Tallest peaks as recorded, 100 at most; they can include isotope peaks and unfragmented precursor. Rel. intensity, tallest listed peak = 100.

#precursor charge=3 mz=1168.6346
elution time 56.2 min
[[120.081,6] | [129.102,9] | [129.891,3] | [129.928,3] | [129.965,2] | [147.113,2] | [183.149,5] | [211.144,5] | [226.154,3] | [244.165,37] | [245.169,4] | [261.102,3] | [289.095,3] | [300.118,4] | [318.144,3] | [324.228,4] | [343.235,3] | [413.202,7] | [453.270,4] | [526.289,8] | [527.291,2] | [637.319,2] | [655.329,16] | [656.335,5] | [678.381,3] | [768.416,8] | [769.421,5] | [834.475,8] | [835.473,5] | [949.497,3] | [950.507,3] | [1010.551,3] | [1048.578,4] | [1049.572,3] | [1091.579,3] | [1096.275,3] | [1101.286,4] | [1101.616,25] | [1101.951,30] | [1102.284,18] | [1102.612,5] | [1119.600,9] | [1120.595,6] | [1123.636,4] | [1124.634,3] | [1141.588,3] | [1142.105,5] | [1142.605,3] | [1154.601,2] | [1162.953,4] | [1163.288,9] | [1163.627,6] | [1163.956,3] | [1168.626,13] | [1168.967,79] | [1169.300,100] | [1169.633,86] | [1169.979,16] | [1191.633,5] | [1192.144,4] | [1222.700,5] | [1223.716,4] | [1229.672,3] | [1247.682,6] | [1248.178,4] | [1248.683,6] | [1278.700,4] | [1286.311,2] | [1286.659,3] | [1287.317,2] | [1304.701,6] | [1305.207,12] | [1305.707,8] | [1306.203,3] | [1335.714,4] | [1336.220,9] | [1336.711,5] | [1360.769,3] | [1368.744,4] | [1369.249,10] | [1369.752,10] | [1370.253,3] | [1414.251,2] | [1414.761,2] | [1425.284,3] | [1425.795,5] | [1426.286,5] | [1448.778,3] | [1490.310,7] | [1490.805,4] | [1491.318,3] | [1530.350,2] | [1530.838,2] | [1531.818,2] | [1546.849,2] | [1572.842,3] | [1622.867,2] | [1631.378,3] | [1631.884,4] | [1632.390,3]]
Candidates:
* SDPLLEIKNLVTGFETESGLLKAVDGVSFTVPK: firm
Modifications: none; Formula: C159H259N37O51; Mass error: +0.3 ppm; Intensity explained: 43%; Bonds covered: 20 of 32; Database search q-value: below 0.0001; Residues whose order the peaks leave open: S1-D2, T12-L20, G26-V27, S28-T30
Assignments:
120.081  imm F
129.102  y1-H2O
147.113  y1
183.149  internal PL-CO
211.144  internal PL
226.154  y2-H2O
244.165  y2
245.169  y2 13C
300.118  b3
324.228  internal PLL
343.235  y3
413.202  b4
453.270  internal PLLE
526.289  b5
527.291  b5 13C
637.319  b6-H2O
655.329  b6
656.335  b6 13C
678.381  y6
768.416  b7
769.421  b7 13C
834.475  y8
835.473  y8 13C
949.497  y9
950.507  y9 13C
1010.551  b9
1048.578  y10
1049.572  y10 13C
1101.286  y31+++
1119.600  y11
1120.595  y11 13C
1123.636  b10
1124.634  b10 13C
1141.588  y22++
1162.953  p-NH3+++
1163.288  p-NH3+++ 13C
1163.627  p-NH3+++ 13C2
1163.956  p-NH3+++ 13C3
1168.626  p+++
1222.700  b11
1247.682  y12
1248.683  y12 13C
1304.701  y25++
1305.207  y25++ 13C
1305.707  y25++ 13C2
1306.203  y25++ 13C3
1335.714  b25++
1336.220  b25++ 13C
1336.711  b25++ 13C2
1360.769  y13
1368.744  y26++
1369.249  y26++ 13C
1369.752  y26++ 13C2
1370.253  y26++ 13C3
1425.284  y27++
1425.795  y27++ 13C
1426.286  y27++ 13C2
1448.778  b28-NH3++
1572.842  b30-NH3++

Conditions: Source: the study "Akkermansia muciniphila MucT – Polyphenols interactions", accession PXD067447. The sample was obtained from Akkermansia muciniphila ATCC BAA-835. Peptides were produced with trypsin as the protease. Mass spectrometer Orbitrap Exploris 480, fragmentation HCD.